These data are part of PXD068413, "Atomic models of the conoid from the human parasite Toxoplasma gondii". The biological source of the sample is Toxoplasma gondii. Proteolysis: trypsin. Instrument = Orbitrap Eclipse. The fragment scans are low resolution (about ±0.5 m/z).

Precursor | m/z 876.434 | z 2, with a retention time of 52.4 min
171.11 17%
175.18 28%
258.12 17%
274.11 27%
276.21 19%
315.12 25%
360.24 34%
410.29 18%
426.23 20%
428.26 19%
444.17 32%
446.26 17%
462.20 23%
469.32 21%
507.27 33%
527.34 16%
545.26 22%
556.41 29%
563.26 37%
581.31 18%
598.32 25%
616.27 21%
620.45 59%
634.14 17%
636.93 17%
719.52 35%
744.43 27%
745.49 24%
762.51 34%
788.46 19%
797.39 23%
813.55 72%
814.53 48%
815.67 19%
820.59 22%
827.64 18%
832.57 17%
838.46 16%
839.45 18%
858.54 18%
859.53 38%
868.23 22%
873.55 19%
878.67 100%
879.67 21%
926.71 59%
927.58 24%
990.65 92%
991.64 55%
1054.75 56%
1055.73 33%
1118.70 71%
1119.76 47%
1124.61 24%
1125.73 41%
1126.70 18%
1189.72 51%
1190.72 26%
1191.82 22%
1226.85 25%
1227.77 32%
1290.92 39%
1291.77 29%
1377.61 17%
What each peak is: 175.18 (y(1) +R) | 360.24 (y(3) +AN) | 507.27 (y(4) +M[Oxidation]) | 620.45 (y(5) +L) | 719.52 (y(6) +V) | 820.59 (y(7) +T) | 990.65 (y(9) +LG) | 1118.70 (y(10) +Q) | 1189.72 (y(11) +A) | 1290.92 (y(12) +T) | 276.21 (b(3) +STS) | 462.20 (b(5) +GE) | 563.26 (b(6) +T) | 762.51 (b(8) +AQ) | 171.11 (b(2)-H2O) | 258.12 (b(3)-H2O) | 444.17 (b(5)-H2O) | 545.26 (b(6)-H2O) | 616.27 (b(7)-H2O) | 744.43 (b(8)-H2O) | 858.54 (b(9)-NH3) | 1227.77 (b(13)-H2O) | 991.64 (y(9) M+1) | 1119.76 (y(10) M+1) | 1190.72 (y(11) M+1) | 1291.77 (y(12) M+1)
Proposed sequence: STSGETAQLGTVLM[Oxidation]ANR
Reliability: confident, 99%
Mods: oxidation on M14
Chemical formula: C70H122N22O28S
Calculated monoisotopic mass: 1750.8520 Da
Share of listed intensity explained: 46%
Bond coverage: 11 of 16
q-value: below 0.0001
Source protein: Uncharacterized protein (TGME49_232780, S8F2L4)
Species: Toxoplasma gondii
Residues whose order the peaks leave open: S1-S3, G4-E5, L9-G10, A15-N16